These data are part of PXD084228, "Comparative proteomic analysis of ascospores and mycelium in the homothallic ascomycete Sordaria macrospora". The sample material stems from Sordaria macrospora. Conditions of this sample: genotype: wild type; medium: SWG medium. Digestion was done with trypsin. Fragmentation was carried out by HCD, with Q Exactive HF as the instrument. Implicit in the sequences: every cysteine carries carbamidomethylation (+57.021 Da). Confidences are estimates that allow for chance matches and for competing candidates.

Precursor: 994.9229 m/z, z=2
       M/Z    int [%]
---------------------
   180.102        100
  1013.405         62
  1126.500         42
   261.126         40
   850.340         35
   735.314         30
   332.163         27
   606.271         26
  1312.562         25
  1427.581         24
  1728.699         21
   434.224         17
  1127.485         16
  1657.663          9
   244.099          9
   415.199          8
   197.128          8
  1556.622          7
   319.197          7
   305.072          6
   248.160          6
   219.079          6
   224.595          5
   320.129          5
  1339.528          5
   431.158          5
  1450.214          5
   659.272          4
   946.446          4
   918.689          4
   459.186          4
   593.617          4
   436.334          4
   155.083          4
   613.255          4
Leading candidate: LM[Oxidation]ATEDWLYDEGDDATK
How sure: 0.99
Modifications: oxidation on M2; Precursor mass error: -2.2 ppm; Bond coverage: 13 of 16; Measured neutral mass: 1987.831 Da; Order taken from the database: L1-M2, G12-D13, T16-K17
Matched peaks: 197.128 [b2-CH4SO] | 219.079 [M[Oxidation]A internal] | 248.160 [y2] | 261.126 [b2] | 319.197 [y3] | 320.129 [M[Oxidation]AT internal] | 332.163 [b3] | 415.199 [b4-H2O] | 431.158 [EDW internal] | 434.224 [y4] | 606.271 [y6] | 659.272 [b6-H2O] | 735.314 [y7] | 850.340 [y8] | 1013.405 [y9] | 1126.500 [y10] | 1312.562 [y11] | 1427.581 [y12] | 1556.622 [y13] | 1657.663 [y14] | 1728.699 [y15]